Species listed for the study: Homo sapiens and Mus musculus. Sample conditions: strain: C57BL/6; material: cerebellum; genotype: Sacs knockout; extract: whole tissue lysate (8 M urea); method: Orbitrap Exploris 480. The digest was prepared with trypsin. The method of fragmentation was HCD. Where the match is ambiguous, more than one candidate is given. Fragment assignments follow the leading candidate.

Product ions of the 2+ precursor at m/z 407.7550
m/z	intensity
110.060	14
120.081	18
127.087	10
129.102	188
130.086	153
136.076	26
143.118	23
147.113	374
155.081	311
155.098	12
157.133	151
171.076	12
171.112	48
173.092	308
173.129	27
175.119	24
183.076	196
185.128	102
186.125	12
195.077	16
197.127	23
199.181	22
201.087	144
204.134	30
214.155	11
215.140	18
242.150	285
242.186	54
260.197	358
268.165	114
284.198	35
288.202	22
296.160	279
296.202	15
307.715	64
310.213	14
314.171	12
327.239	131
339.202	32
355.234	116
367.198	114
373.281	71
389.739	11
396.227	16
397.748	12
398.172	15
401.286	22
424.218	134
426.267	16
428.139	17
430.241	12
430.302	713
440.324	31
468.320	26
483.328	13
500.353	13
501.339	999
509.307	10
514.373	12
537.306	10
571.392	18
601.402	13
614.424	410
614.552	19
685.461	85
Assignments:
- 147.113: y1
- 260.197: y2
- 373.281: y3
- 430.302: y4
- 501.339: y5
- 614.424: y6
- 307.715: y6^2+
- 685.461: y7
- 201.087: b2
- 314.171: b3
- 129.102: y1-H2O
- 130.086: y1-NH3
- 242.186: y2-H2O
- 183.076: b2-H2O
- 296.160: b3-H2O
- 367.198: b4-H2O
- 424.218: b5-H2O
- 537.306: b6-H2O
- 173.092: a2
- 143.118: GL-CO internal
- 157.133: AL-CO internal
- 171.112: GL internal
- 185.128: AL internal
- 242.150: LAG internal
- 284.198: GLL internal
- 355.234: LAGL internal
Best match: EALAGLLK, probability 99%
Mods: none; Calculated monoisotopic mass: 813.4960 Da; Backbone bonds with an ion: 7 of 7; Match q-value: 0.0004; From protein: Microtubule-actin cross-linking factor 1, isoforms 1/2/3/4 (Macf1, Q9QXZ0); Residues: 4491-4498; Species: Mus musculus; Residues the ladder does not order: none